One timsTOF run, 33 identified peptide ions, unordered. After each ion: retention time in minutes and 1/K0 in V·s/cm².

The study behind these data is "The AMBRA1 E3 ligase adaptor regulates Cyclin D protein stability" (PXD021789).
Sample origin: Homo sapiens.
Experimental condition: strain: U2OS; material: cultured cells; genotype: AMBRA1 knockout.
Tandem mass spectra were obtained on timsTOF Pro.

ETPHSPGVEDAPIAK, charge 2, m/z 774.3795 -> 1/K0 1.036, RT 10.6 min
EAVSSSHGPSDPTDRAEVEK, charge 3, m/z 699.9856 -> 1/K0 0.901, RT 6.5 min
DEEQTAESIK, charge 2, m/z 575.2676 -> 1/K0 0.889, RT 5.9 min
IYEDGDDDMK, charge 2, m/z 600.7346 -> 1/K0 0.923, RT 6.2 min
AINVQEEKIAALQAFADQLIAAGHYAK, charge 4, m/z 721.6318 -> 1/K0 0.985, RT 35.5 min
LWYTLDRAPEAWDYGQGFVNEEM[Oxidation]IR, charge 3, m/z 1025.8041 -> 1/K0 1.040, RT 29.7 min
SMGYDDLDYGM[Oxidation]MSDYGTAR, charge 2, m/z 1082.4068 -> 1/K0 1.200, RT 20.8 min
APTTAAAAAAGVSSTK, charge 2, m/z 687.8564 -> 1/K0 1.060, RT 9.8 min
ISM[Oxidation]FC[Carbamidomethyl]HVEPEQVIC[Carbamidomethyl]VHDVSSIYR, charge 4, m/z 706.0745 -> 1/K0 0.950, RT 22.9 min
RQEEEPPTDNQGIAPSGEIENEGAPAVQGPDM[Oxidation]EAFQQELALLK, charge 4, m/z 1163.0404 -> 1/K0 1.013, RT 28.9 min
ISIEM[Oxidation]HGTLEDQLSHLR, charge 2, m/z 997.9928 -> 1/K0 1.229, RT 20.6 min
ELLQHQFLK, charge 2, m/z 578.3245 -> 1/K0 0.921, RT 15.3 min
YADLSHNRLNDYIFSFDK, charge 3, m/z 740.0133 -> 1/K0 0.946, RT 24.7 min
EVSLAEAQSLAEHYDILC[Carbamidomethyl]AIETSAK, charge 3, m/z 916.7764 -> 1/K0 1.030, RT 34.4 min
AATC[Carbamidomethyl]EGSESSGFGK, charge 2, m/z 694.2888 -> 1/K0 0.951, RT 4.5 min
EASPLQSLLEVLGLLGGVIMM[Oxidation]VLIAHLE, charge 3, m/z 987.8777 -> 1/K0 1.202, RT 47.8 min
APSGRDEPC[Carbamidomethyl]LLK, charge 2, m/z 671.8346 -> 1/K0 0.970, RT 9.8 min
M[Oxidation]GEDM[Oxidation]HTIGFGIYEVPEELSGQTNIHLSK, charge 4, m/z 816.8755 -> 1/K0 1.047, RT 27.4 min
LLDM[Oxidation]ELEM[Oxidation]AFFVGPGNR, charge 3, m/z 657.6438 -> 1/K0 0.913, RT 30.1 min
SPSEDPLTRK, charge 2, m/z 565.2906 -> 1/K0 0.871, RT 4.9 min
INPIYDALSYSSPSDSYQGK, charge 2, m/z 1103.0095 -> 1/K0 1.238, RT 24.6 min
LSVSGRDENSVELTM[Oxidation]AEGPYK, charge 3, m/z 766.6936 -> 1/K0 1.005, RT 16.6 min
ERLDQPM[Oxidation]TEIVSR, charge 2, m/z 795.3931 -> 1/K0 1.022, RT 11.3 min
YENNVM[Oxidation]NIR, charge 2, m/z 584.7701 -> 1/K0 0.929, RT 7.6 min
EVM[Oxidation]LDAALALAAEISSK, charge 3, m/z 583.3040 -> 1/K0 0.905, RT 35.0 min
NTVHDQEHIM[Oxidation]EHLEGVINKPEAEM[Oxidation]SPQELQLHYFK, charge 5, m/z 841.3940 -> 1/K0 1.052, RT 21.0 min
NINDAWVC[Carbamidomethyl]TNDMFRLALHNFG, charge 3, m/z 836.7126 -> 1/K0 0.958, RT 36.3 min
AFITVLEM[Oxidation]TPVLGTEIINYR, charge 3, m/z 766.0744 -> 1/K0 1.050, RT 36.1 min
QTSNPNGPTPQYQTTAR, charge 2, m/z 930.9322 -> 1/K0 1.097, RT 8.0 min
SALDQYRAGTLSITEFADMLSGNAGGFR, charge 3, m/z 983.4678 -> 1/K0 1.040, RT 37.1 min
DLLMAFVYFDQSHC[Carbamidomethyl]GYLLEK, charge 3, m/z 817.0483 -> 1/K0 1.029, RT 37.0 min
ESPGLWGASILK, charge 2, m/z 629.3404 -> 1/K0 0.941, RT 24.3 min
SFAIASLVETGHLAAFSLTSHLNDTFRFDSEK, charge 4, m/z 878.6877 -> 1/K0 1.061, RT 37.3 min